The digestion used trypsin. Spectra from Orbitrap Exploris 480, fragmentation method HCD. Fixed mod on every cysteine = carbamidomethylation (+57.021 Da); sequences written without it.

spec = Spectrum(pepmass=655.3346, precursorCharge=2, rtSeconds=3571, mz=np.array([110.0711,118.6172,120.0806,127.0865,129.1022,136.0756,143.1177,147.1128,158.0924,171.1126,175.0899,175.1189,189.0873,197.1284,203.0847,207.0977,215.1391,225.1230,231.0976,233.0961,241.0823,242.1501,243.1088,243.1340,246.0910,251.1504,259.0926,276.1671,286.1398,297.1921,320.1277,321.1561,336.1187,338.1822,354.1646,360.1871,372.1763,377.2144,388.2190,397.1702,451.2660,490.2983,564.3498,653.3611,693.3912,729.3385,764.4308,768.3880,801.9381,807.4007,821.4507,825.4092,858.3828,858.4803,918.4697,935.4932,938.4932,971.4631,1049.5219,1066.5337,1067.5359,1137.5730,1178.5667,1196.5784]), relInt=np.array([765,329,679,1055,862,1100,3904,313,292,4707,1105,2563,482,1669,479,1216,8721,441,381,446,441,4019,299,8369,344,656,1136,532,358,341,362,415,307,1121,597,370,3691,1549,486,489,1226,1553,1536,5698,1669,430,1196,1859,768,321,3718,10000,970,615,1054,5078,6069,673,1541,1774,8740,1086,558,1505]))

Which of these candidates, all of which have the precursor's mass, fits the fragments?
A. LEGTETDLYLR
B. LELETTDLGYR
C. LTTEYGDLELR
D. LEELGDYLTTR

Option: D; peptide: LEELGDYLTTR. Per candidate, the matched b and y ions number 6 for A, 6 for B, 3 for C and 12 for D.

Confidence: firm
Identified fragments: 175.1189 y1, 276.1671 y2, 377.2144 y3, 490.2983 y4, 653.3611 y5, 768.3880 y6, 825.4092 y7, 938.4932 y8, 1067.5359 y9, 1196.5784 y10, 243.1340 b2, 372.1763 b3, 158.0924 y1-NH3, 360.1871 y3-NH3, 807.4007 y7-H2O, 1049.5219 y9-H2O, 1178.5667 y10-H2O, 225.1230 b2-H2O, 354.1646 b3-H2O, 215.1391 a2, 231.0976 internal EE-CO, 241.0823 internal EE-H2O, 259.0926 internal EE, 286.1398 internal LGD, 336.1187 internal GDY, 136.0756 imm(Y)
Apparently also in the isolation window: GLAMNGAEIIYR, charge 2, m/z 654.34; its peaks: 171.1126 b2, 242.1501 b3, 338.1822 y2, 451.2660 y3, 564.3498 y4, 693.3912 y5, 764.4308 y6, 821.4507 y7, 935.4932 y8, 1066.5337 y9, 1137.5730 y10